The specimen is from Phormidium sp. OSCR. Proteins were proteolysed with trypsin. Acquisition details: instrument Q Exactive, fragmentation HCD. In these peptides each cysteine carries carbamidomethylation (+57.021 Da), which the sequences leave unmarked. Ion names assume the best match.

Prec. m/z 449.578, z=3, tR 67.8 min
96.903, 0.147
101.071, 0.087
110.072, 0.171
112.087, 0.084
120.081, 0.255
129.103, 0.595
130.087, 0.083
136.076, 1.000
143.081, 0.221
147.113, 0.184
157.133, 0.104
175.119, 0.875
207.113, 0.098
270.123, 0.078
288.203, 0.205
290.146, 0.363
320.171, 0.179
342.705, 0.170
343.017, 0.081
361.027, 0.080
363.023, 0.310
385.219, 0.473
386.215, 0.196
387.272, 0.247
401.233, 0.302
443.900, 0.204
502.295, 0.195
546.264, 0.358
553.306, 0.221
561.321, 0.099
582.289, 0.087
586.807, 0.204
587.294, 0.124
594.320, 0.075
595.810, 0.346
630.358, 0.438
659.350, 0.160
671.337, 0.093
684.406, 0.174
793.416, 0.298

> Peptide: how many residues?
Its length is 10 residues.

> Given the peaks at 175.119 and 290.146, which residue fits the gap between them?
The gap comes to 115.027. The residue that fits is aspartate (D), residue mass 115.027.

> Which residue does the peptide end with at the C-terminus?
Arginine, i.e. R.

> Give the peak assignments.
y1 +R at 175.119 | y2 +D at 290.146 | y6^2 at 401.233 | y9^2 +YPE at 595.810 | b2 +RY at 320.171 | b4 +PE at 546.264 | b5 +L at 659.350 | b9^2 at 586.807 | y9-NH3^2 at 587.294 | parent-NH3^3 at 443.900 | imm(R-NH3) at 112.087 | imm(Y) at 136.076

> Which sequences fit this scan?
RYPELLREDR
ID confidence: 0.99

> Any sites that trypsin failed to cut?
2 skipped, after R1 and R7.

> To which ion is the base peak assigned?
m/z 136.076 corresponds to imm(Y), i.e. the immonium ion of tyrosine.

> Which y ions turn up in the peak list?
y1, y2, y6 and y9.

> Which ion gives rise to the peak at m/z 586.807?
m/z 586.807 represents b9^2, namely the first 9 residues (RYPELLRED), charge 2+.